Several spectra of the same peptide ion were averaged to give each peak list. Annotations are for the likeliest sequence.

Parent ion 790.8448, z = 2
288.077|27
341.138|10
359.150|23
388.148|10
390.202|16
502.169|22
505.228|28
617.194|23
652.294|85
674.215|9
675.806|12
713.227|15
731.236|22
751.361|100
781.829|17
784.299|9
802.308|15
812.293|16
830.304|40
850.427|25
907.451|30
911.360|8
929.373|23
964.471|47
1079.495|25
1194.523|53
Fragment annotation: y(4) = 390.202 | y(5) = 505.228 | y(6) = 652.294 | y(7) = 751.361 | y(8) = 850.427 | y(9) = 907.451 | y(10) = 964.471 | y(11) = 1079.495 | y(12) = 1194.523 | y(14)²⁺ = 675.806 | b(3) = 288.077 | b(5) = 502.169 | b(6) = 617.194 | b(7) = 674.215 | b(8) = 731.236 | b(9) = 830.304 | b(10) = 929.373 | b(8)-H2O = 713.227 | b(9)-H2O = 812.293 | b(10)-H2O = 911.360 | a(9) = 802.308 | parent-H2O²⁺ = 781.829
What it could be:
* DN(deam)GVDDGGVVFDSGAR 99%
Modifications: deamidation on N2 | Elemental formula: C64H97N19O28 | Calculated mass: 1579.6750 Da | Explained intensity: 93% | Cleavages seen: 11 of 15 | Species: Zea mays

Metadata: This one is from Zea mays. Ions fragmented via CID.